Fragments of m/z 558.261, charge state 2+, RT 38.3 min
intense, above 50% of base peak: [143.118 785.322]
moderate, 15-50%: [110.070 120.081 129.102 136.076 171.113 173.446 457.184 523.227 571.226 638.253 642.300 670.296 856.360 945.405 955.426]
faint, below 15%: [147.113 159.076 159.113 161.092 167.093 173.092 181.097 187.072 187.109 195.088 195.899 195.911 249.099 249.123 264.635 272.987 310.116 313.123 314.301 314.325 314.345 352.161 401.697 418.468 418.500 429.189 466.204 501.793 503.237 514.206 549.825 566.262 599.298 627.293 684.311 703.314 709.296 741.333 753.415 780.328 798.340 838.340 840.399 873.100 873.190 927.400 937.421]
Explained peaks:
161.09 y2 +AA
798.34 y9
945.41 y10 +F
171.11 b2 +AV
627.29 b6
684.31 b7 +G
741.33 b8 +G
840.40 b9 +V
955.43 b10 +D
780.33 y9-H2O
927.40 y10-H2O
937.42 b10-H2O
143.12 a2
599.30 a6
159.08 int DA-CO
167.09 int GH-CO
187.07 int DA
195.09 int GH
310.12 int DGH
457.18 int FDGH
110.07 imm H
120.08 imm F
Proposed peptide: AVFDGHGGVDAA
Match confidence: 99%
Explained intensity: 47%; Bonds covered: 7 of 11; Observed mass: 1114.507 Da

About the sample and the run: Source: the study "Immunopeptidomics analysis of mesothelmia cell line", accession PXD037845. Taxon: Homo sapiens. Enzyme field: none; sample not digested. The mass spectrometer was Orbitrap Fusion.